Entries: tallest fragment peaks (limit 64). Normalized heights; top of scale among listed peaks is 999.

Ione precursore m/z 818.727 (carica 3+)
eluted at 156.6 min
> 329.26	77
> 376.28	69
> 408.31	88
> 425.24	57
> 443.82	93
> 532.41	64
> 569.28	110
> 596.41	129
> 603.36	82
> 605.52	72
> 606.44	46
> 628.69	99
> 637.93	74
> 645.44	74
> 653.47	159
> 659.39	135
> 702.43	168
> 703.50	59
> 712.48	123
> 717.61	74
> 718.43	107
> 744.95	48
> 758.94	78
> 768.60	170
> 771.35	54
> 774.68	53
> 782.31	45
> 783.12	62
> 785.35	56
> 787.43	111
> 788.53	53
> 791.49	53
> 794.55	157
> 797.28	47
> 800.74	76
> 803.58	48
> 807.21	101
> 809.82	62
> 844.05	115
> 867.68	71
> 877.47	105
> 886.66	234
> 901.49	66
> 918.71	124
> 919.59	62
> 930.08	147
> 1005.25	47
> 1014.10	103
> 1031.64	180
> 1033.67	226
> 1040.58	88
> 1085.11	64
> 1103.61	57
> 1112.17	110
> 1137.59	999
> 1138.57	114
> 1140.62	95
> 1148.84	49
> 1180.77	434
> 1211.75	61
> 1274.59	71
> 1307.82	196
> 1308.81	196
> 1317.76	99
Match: (tmt)-NQMVIAFFHPYC(cam)NAGGGGER
How sure: almost certain
Other contenders: none in contention
Modifications: a TMT 6/10/11-plex tag on the N-terminus and carbamidomethylation on C12; Monoisotopic mass: 2453.1572 Da; Backbone bonds with an ion: 10 of 19; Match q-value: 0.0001; Protein: GDP-Man:Man(3)GlcNAc(2)-PP-Dol alpha-1,2-mannosyltransferase (ALG11, Q2TAA5); Position in protein: 61-80; Protein's organism: Homo sapiens; Neutral mass: 2453.159 Da; Order not fixed by the main ion series: N1-V4, C12-A14, G15-E19
Ion assignments: 408.31 -> b5^2 | 443.82 -> b6^2 | 532.41 -> y6 | 569.28 -> y11^2 | 603.36 -> y7 or b3 | 637.93 -> y12^2 | 659.39 -> b9^2 | 702.43 -> b4 | 703.50 -> b4 iso1 | 877.47 -> y9 | 886.66 -> b6 | 1033.67 -> b7 | 1040.58 -> y10 | 1137.59 -> y11 | 1138.57 -> y11 iso1 | 1140.62 -> b19^2 | 1180.77 -> b8 | 1274.59 -> y12 | 1317.76 -> b9

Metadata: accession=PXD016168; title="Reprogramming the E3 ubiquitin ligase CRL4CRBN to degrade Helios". In terms of species, the sample is from Homo sapiens. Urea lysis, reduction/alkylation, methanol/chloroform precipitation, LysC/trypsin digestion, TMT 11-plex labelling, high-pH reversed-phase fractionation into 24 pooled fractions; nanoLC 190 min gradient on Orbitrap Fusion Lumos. The sample: run type: fraction series; strain: Jurkat; material: cells; health: T-cell acute lymphoblastic leukemia cell line; time: 4 hours; tmt channels: vehicle (DMSO) x3, ALV1 1 µM, ALV2 1 µM; fraction: 19. The digesting enzyme was trypsin. MS instrument: Orbitrap Fusion Lumos | fragmentation: CID. Fragment tolerance: 0.5 m/z.